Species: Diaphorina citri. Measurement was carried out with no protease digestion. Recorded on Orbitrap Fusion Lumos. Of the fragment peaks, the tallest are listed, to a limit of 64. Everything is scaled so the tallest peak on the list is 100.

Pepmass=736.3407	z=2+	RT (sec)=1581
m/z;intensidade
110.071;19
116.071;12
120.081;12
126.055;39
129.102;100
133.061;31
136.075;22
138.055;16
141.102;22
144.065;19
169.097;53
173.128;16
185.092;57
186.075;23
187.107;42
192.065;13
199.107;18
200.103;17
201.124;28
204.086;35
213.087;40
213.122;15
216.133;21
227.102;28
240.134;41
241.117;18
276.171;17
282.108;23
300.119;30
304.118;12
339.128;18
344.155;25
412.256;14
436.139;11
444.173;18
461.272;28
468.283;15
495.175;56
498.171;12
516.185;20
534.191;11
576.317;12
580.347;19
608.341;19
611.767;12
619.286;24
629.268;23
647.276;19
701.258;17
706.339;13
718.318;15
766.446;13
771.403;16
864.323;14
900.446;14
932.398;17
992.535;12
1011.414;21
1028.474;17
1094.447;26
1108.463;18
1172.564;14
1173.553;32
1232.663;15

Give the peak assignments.
120.08 immonium F, 133.06 y1, 136.08 immonium Y, 185.09 a2, 213.09 b2, 282.11 b3-H2O, 300.12 b3, 339.13 b4-H2O, 444.17 b5, 461.27 y4, 608.34 y5, 611.77 b11-H2O^2, 771.40 y6, 900.45 y7, 1011.41 b9, 1172.56 y10

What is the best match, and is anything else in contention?
DPSGSQEYFKTVN, confident

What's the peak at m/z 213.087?
It is b2 at m/z 213.087: the first 2 residues (DP), charge 1+.

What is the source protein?
thioredoxin-dependent peroxiredoxin (LOC103507521, A0A1S4E9G9), residues 183 to 195.